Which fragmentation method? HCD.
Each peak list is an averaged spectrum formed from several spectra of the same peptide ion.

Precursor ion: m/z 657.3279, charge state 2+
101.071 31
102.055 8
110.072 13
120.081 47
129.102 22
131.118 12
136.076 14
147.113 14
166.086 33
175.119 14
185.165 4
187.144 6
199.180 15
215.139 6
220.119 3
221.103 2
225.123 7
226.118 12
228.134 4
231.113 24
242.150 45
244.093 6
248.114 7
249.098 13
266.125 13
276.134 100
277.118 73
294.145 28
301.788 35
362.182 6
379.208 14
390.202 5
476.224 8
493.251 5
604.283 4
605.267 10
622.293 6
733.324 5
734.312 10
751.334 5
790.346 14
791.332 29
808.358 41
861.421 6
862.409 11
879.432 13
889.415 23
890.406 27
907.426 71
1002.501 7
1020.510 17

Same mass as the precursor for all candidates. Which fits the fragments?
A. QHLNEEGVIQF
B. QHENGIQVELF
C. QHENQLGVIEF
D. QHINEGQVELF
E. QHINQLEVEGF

A, QHLNEEGVIQF. Per candidate, the matched b and y ions number 10 for A, 2 for B, 2 for C, 5 for D and 4 for E.

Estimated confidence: almost certain, 99%
Peak assignments:
y1: 166.086
y2: 294.145
b2: 266.125
b3: 379.208
b4: 493.251
b5: 622.293
b6: 751.334
b7: 808.358
b8: 907.426
b9: 1020.510
y2-H2O: 276.134
y2-NH3: 277.118
y3-NH3: 390.202
b2-H2O: 248.114
b2-NH3: 249.098
b3-NH3: 362.182
b4-NH3: 476.224
b5-H2O: 604.283
b5-NH3: 605.267
b6-H2O: 733.324
b6-NH3: 734.312
b7-H2O: 790.346
b7-NH3: 791.332
b8-H2O: 889.415
b8-NH3: 890.406
b9-H2O: 1002.501
a1: 101.071
a8: 879.432
LN internal: 228.134
IQ internal: 242.150
NE internal: 244.093
E immonium: 102.055
H immonium: 110.072
F immonium: 120.081